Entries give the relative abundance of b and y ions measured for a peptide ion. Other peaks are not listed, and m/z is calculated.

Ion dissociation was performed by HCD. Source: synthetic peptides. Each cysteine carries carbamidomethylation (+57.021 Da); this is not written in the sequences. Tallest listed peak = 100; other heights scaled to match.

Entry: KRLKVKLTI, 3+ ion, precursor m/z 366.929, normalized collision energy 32
132.10 (100.00) [y1]
625.45 (47.15) [b5]
398.29 (41.14) [b3]
484.34 (26.99) [b8^2]
433.82 (24.44) [b7^2]
377.28 (21.72) [b6^2]
753.55 (19.38) [b6]
526.38 (18.01) [b4]
233.15 (15.92) [y2]
407.79 (14.85) [y7^2]
285.20 (10.65) [b2]

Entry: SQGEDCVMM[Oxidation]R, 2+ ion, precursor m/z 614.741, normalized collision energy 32
1013.38 (100.00) [y8]
216.10 (77.20) [b2]
453.19 (31.40) [y3]
827.32 (29.22) [y6]
712.29 (19.86) [y5]
273.12 (14.67) [b3]
175.12 (12.45) [y1]
322.15 (11.69) [y2]
956.36 (11.36) [y7]
552.26 (11.08) [y4]

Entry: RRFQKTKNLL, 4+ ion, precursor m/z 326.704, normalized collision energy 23
391.57 (100.00) [b9^3]
353.88 (34.06) [b8^3]
132.10 (27.12) [y1]
530.31 (24.30) [b8^2]
473.29 (10.38) [b7^2]
358.72 (7.10) [b5^2]
315.86 (5.35) [b7^3]
487.32 (2.52) [y4]
294.67 (2.12) [b4^2]

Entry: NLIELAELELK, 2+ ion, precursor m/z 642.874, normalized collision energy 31
944.53 (100.00) [y8]
228.13 (88.92) [b2]
1057.61 (86.28) [y9]
341.22 (46.41) [b3]
815.49 (45.31) [y7]
702.40 (38.40) [y6]
502.32 (17.60) [y4]
631.37 (14.76) [y5]
260.20 (14.69) [y2]
389.24 (11.58) [y3]
470.26 (10.01) [b4]
147.11 (5.84) [y1]
583.34 (1.47) [b5]
529.31 (1.33) [y9^2]
783.42 (1.15) [b7]
654.38 (1.13) [b6]
1170.70 (1.12) [y10]
896.51 (0.53) [b8]
408.25 (0.34) [y7^2]